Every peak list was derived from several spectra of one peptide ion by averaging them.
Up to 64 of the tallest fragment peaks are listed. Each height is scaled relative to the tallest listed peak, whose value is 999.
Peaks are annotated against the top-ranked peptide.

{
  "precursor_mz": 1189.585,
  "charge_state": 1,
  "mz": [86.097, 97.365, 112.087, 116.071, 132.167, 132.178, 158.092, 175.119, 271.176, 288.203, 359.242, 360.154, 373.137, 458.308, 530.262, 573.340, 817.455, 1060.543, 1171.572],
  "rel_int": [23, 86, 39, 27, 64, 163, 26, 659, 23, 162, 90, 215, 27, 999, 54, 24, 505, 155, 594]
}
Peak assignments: 175.12 = y_1, 288.20 = y_2, 359.24 = y_3, 458.31 = y_4, 573.34 = y_5, 817.46 = y_7, 1060.54 = y_9, 373.14 = b_3, 1171.57 = p-H2O, 360.15 = int PFD, 530.26 = int PFDVA, 86.10 = immonium L/I, 112.09 = immonium R-NH3
Candidate: ENEPFDVALR (0.99)
Mods: none; Molecular formula: C52H80N14O18; Calculated mass: 1188.5775 Da; Intensity explained: 90%; Bonds covered: 7 of 9

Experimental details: The sample is from Escherichia coli. The fragments were produced by HCD.